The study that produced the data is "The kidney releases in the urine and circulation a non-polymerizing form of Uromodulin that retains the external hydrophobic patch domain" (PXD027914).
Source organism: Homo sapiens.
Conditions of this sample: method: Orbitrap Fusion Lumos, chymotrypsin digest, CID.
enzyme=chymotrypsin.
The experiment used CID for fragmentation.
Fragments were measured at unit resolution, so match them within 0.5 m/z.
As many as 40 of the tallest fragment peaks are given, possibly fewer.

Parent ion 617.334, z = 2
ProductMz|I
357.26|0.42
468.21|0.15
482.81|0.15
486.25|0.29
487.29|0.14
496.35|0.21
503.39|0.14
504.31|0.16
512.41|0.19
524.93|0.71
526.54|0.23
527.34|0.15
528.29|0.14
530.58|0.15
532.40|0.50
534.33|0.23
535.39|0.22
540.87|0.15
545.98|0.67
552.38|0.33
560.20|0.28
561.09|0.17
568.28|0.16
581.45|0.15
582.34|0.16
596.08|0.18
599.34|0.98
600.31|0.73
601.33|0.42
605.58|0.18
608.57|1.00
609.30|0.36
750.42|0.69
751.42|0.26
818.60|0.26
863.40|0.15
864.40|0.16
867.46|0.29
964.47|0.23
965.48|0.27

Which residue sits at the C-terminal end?
L/I, leucine or isoleucine.

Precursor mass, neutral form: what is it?
It comes to 1232.653 Da, via (m/z − 1.00728) × 2.

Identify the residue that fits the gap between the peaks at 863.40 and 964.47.
Delta = 101.07; match: threonine (T) (residue mass 101.05).

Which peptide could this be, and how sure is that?
VAVTISEGAHHL (confidence 99%)

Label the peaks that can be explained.
y9²⁺ at 482.81; y10²⁺ at 532.40; y5 at 534.33; prec-H2O²⁺ at 608.57; prec-NH3²⁺ at 609.30; y7 at 750.42; y7 M+1 at 751.42; y8 at 863.40; y9 at 964.47; b10 at 965.48

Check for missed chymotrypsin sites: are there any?
No site was missed.

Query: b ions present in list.
b10.

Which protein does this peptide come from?
Lysosomal Pro-X carboxypeptidase (PRCP, P42785), residues 446 to 457.